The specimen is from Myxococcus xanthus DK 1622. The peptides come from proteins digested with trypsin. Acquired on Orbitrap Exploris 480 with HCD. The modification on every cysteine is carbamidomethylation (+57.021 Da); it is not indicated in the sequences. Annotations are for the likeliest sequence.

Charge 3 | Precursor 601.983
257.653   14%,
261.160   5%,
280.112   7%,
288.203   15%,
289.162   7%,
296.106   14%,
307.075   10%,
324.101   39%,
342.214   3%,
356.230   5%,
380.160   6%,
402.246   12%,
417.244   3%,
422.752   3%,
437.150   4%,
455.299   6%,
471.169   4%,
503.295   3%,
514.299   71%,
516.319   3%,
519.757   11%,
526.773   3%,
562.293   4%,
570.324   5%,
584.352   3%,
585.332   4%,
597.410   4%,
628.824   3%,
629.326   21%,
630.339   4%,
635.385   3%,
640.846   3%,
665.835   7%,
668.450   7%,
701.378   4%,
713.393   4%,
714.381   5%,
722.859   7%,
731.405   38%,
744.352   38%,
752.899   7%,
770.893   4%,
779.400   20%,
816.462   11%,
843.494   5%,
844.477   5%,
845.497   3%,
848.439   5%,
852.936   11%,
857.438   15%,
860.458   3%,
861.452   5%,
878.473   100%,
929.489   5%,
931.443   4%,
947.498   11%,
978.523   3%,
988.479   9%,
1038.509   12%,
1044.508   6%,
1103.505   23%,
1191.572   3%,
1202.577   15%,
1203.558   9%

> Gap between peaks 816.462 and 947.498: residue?
With a residue mass of 131.040, methionine (M) matches the gap of 131.036.

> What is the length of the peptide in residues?
Length: 15 residues.

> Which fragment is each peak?
257.653 -> y4++; 261.160 -> internal FL; 288.203 -> y2; 342.214 -> b3-H2O; 356.230 -> internal LNK; 417.244 -> y3; 455.299 -> internal LNKV; 503.295 -> internal FLNK; 514.299 -> y4; 584.352 -> b5-H2O; 629.326 -> y5; 665.835 -> y11++; 722.859 -> y12++; 744.352 -> y6; 770.893 -> y13-NH3++; 779.400 -> y13++; 816.462 -> b7; 852.936 -> y14++; 857.438 -> y7; 929.489 -> b8-H2O; 947.498 -> b8; 988.479 -> y8; 1103.505 -> y9; 1202.577 -> y10

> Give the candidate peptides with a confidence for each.
VFLNKVDMLDDPELR (secure)

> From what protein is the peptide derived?
Elongation factor Tu 2 (tuf2, Q1D776), residues 133 to 147 (shared; other genes: 1).